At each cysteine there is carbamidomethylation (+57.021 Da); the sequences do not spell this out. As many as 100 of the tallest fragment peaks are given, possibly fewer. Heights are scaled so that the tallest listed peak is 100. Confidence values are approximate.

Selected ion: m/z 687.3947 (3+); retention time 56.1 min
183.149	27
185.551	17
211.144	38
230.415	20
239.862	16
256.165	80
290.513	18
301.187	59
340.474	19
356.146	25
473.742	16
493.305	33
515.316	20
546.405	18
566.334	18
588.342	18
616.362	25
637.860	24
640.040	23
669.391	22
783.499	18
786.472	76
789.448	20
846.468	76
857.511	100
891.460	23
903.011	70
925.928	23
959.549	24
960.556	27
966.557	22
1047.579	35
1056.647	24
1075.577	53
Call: AALLNGVETLAKAVATTLGPK + a sodium ion in place of a proton (+21.982 Da) (site open) (good)
Observed mass: 2059.162 Da
Ions assigned:
| m/z | ion |
|---|---|
| 256.165 | b3 |
| 301.187 | y3 |
| 493.305 | y10^2+ |
| 515.316 | y5 |
| 616.362 | y6 |
| 637.860 | b13^2+ |
| 640.040 | y19^3+ |
| 669.391 | y7-H2O |
| 786.472 | y8 |
| 789.448 | y16^2+ |
| 846.468 | y17^2+ |
| 857.511 | y9 |
| 891.460 | b9 |
| 903.011 | y18^2+ |
| 959.549 | y19^2+ |
| 1047.579 | a11 |
| 1056.647 | y11 |
| 1075.577 | b11 |

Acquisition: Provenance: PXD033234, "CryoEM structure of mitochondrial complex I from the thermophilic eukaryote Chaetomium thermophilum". Derived from Thermochaetoides thermophila. Conditions of this sample: material: purified mitochondrial complex I. Digestion: trypsin. The spectra come from Orbitrap Fusion Lumos, and fragmentation was by HCD.